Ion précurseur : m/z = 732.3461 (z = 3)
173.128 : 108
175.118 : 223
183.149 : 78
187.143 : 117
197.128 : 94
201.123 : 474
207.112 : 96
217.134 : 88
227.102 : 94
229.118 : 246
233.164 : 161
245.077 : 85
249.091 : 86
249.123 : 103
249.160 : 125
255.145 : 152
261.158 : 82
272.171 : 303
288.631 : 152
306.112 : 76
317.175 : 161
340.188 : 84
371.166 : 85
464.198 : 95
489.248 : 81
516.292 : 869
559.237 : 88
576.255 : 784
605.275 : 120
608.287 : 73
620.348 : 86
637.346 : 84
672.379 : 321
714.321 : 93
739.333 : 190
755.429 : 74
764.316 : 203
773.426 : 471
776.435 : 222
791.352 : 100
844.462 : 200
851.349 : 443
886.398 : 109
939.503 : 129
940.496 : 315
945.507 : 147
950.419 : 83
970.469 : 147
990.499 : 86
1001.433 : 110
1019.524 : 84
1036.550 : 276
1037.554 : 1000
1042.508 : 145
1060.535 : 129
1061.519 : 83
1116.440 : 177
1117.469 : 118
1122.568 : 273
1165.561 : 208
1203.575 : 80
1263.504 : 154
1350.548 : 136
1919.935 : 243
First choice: TM(ox)GWLWNTEDTATGVPFPR
How sure: 99%
Formula: C99H143N25O30S; Theoretical neutral mass: 2194.0153 Da; Precursor error: +0.5 ppm; Explained intensity: 28%; Cleavages seen: 12 of 18; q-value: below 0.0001; Protein: DUF4776 domain-containing protein (g.10881, A0A1B6GNJ3); Observed mass: 2194.016 Da
Ions assigned:
173.128 : 108 <unassigned>
175.118 : 223 <y1>
183.149 : 78 <unassigned>
187.143 : 117 <unassigned>
197.128 : 94 <unassigned>
201.123 : 474 <unassigned>
207.112 : 96 <unassigned>
217.134 : 88 <unassigned>
227.102 : 94 <unassigned>
229.118 : 246 <unassigned>
233.164 : 161 <unassigned>
245.077 : 85 <unassigned>
249.091 : 86 <b2>
249.123 : 103 <unassigned>
249.160 : 125 <unassigned>
255.145 : 152 <y2-NH3>
261.158 : 82 <unassigned>
272.171 : 303 <y2>
288.631 : 152 <unassigned>
306.112 : 76 <b3>
317.175 : 161 <unassigned>
340.188 : 84 <unassigned>
371.166 : 85 <unassigned>
464.198 : 95 <unassigned>
489.248 : 81 <unassigned>
516.292 : 869 <y4>
559.237 : 88 <unassigned>
576.255 : 784 <unassigned>
605.275 : 120 <b5>
608.287 : 73 <unassigned>
620.348 : 86 <unassigned>
637.346 : 84 <unassigned>
672.379 : 321 <y6>
714.321 : 93 <unassigned>
739.333 : 190 <unassigned>
755.429 : 74 <y7-H2O>
764.316 : 203 <unassigned>
773.426 : 471 <y7>
776.435 : 222 <unassigned>
791.352 : 100 <b6>
844.462 : 200 <y8>
851.349 : 443 <unassigned>
886.398 : 109 <unassigned>
939.503 : 129 <unassigned>
940.496 : 315 <unassigned>
945.507 : 147 <y9>
950.419 : 83 <unassigned>
970.469 : 147 <unassigned>
990.499 : 86 <unassigned>
1001.433 : 110 <unassigned>
1019.524 : 84 <unassigned>
1036.550 : 276 <unassigned>
1037.554 : 1000 <unassigned>
1042.508 : 145 <unassigned>
1060.535 : 129 <y10>
1061.519 : 83 <unassigned>
1116.440 : 177 <unassigned>
1117.469 : 118 <b9-H2O>
1122.568 : 273 <unassigned>
1165.561 : 208 <unassigned>
1203.575 : 80 <unassigned>
1263.504 : 154 <unassigned>
1350.548 : 136 <unassigned>
1919.935 : 243 <unassigned>

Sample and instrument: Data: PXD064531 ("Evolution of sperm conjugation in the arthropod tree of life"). Conditions of this sample: organism: Cuerna striata; material: spermatostyles (pooled from several males); extract: SDS-PAGE gel slice, in-gel tryptic digest; fraction: gel slice 2. Digestion: trypsin. Analysis was carried out on Orbitrap Fusion Lumos.